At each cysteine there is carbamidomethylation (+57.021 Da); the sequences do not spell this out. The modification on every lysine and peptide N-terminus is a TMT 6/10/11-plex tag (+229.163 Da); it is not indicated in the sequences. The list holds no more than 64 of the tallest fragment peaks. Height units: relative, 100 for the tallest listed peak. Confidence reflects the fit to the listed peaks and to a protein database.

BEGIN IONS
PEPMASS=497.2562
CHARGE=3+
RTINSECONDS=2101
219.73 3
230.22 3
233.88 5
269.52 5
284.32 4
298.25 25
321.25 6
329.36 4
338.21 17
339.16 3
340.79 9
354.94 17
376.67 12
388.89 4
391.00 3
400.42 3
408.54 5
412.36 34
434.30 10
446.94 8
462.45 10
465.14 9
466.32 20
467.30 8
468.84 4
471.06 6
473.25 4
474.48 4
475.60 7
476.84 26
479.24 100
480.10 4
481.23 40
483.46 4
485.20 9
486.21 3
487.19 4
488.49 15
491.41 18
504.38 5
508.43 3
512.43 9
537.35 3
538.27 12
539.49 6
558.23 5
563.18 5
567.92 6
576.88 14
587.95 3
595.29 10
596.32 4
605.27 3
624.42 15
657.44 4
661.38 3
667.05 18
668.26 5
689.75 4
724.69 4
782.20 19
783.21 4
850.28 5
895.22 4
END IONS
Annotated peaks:
338.21: y2 +YR
538.27: y4 +AE
782.20: y6 +DE
329.36: b1 +V
466.32: b2 +H
595.29: b3 +E
298.25: b3²⁺
354.94: b4²⁺ +L
412.36: b5²⁺ +D
476.84: b6²⁺ +E
512.43: b7²⁺ +A
576.88: b8²⁺ +E
491.41: parent-H2O³⁺
596.32: b3 13C
783.21: y6 13C
Best candidate: VHELDEAEYR 99%
Chemical formula: C62[13C]4H101N16[15N]O22; Precursor error: +3.8 ppm; Matched intensity: 36%; Bonds covered: 8 of 9; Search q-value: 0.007; Protein: Proteasome activator complex subunit 1 (PSME1, Q06323); Location: 201-210; Species: Homo sapiens; Specificity: one end was not made by the enzyme; Order not shown by the fragments: Y9-R10

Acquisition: The sample comes from Homo sapiens. Proteolysis: trypsin. Fragment spectra were generated by CID and measured on Orbitrap Fusion. Fragments were measured at unit resolution, so match them within 0.5 m/z.